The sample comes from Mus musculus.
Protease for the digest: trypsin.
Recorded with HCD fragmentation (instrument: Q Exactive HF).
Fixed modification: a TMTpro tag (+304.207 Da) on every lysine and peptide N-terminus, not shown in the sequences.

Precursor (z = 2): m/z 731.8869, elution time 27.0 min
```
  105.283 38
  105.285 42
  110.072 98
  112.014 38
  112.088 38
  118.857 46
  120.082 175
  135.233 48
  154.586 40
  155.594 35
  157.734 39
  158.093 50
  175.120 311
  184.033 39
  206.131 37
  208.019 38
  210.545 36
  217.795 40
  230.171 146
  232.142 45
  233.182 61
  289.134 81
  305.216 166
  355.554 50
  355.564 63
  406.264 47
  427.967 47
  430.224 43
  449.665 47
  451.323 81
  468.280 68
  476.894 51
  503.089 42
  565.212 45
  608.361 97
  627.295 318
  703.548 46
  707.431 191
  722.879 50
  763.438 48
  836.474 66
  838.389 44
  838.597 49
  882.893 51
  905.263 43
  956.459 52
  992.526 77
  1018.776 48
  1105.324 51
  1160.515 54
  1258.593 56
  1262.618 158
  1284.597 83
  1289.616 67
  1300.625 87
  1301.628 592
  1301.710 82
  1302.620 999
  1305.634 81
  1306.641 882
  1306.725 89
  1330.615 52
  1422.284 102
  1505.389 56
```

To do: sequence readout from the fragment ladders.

Charge 2+ and m/z 731.8869 put the neutral mass of the precursor at 1461.759 Da.

Here is the y series, read from the C-terminus and starting from water plus a proton (19.018):
y1 175.120: +156.102 = R
y? 627.295: +452.175 = a gap, left open
y? 956.459: +329.164 = a gap, left open
Remainder from the last y ion to MH+: 506.31 = possibly T + T, after taking off the terminal +304.21

Series: b; read from: N-terminus; start: a proton (1.007):
b1 406.264: +405.257 = T with the terminal +304.21
b3 608.361: +202.097 = a mass that would fit A + M, or C + V, or T + T
b4 707.431: +99.070 = V
b5 836.474: +129.043 = E

Between the cleavages of b 406.264 and y 956.459, by the precursor mass: 101.05 = T
Between the cleavages of b 608.361 and y 956.459, by the precursor mass: 101.05 = T

These singly charged ions give only part of the sequence: TTTVE[452.175]R.

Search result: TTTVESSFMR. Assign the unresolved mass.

- SSFM: calculated 452.173, observed 452.175
The whole peptide comes to 1461.746 Da, against 1461.759 measured.

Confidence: firm, 99%
What each peak is: 112.088 [immonium R-NH3], 120.082 [immonium F], 158.093 [y1-NH3], 175.120 [y1], 289.134 [y2-NH3], 305.216 [intact tag], 406.264 [b1], 608.361 [b3], 627.295 [y5], 707.431 [b4], 722.879 [prec-H2O 2+], 836.474 [b5], 838.389 [y7-NH3], 956.459 [y8], 992.526 [b7-H2O]